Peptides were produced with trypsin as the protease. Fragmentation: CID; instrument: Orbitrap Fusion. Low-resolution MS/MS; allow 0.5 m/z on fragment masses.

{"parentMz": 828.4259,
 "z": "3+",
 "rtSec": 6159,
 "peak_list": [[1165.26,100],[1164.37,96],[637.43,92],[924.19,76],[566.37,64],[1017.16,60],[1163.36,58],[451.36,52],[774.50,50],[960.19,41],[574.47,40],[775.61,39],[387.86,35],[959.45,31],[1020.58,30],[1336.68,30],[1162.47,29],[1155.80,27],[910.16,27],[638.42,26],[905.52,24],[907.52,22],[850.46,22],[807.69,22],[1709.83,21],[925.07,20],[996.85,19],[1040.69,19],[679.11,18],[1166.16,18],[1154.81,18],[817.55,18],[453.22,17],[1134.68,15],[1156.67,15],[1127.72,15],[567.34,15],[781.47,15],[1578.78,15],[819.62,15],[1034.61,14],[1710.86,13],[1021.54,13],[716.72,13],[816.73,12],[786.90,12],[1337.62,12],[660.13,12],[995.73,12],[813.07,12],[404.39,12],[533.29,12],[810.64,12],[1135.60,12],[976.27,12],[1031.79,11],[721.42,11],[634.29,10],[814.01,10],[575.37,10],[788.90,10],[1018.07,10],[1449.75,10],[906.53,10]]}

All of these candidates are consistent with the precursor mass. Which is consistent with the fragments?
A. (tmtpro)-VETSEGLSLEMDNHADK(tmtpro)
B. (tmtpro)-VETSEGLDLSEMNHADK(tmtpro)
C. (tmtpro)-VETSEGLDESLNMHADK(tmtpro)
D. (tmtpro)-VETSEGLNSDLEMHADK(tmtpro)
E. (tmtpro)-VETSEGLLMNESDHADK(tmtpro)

Best fit: D

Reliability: confident, 99%
Annotated peaks:
387.86: y4²⁺
404.39: b1
451.36: y1
533.29: b2
566.37: y2
567.34: y2+i
574.47: y7²⁺
634.29: b3
637.43: y3
638.42: y3+i
721.42: b4
774.50: y4
788.90: y11²⁺
817.55: y12²⁺
850.46: b5
905.52: y5
906.53: y5+i
907.52: b6
924.19: b14²⁺
959.45: b15²⁺
976.27: y15²⁺
1017.16: b16²⁺
1020.58: b7
1021.54: b7+i
1034.61: y6
1040.69: y16²⁺
1134.68: b8
1135.60: b8+i
1336.68: b10
1337.62: b10+i
1449.75: b11
1578.78: b12
1709.83: b13
1710.86: b13+i